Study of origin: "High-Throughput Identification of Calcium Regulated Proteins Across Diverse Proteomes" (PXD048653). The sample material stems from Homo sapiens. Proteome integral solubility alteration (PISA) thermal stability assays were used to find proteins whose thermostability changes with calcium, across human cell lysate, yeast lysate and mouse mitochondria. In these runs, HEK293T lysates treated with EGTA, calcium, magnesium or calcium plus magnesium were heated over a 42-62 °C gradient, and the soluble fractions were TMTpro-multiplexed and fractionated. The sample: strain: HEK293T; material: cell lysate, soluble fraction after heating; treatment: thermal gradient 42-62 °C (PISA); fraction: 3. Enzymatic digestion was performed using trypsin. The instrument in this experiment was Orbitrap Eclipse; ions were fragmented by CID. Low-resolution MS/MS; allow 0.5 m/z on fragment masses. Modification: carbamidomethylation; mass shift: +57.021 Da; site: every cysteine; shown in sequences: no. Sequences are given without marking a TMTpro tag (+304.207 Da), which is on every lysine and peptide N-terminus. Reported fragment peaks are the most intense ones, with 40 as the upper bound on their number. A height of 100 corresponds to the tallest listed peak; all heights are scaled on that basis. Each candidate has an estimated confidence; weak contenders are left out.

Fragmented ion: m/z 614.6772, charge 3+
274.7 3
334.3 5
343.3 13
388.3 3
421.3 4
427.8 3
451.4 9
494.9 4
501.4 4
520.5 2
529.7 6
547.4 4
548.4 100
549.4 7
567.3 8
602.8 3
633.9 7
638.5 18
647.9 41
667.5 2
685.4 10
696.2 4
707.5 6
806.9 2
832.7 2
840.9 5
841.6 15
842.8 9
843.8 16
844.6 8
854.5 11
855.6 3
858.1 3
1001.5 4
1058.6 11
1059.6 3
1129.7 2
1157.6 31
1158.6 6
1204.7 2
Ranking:
1. FDAS[Dehydrated]FFGVHPK 0.90
Modified residues: dehydration on S4; Precursor error: -1.3 ppm; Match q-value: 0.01; Organism: Homo sapiens; Observed mass: 1841.010 Da
Explained peaks:
- y1, 451.4
- y2, 548.4
- y2^2, 274.7
- y3, 685.4
- y3^2, 343.3
- y5, 841.6
- y5^2, 421.3
- y6^2, 494.9
- y8, 1204.7
- y8^2, 602.8
- b2, 567.3
- b4, 707.5
- b5, 854.5
- b5^2, 427.8
- b6, 1001.5
- b6^2, 501.4
- b7, 1058.6
- b7^2, 529.7
- b8, 1157.6
- b9^2, 647.9
- y3-H2O, 667.5
- y9^2 or b3, 638.5
- y5 13C, 842.8
- b5 13C, 855.6
- b7 13C, 1059.6
- b8 13C, 1158.6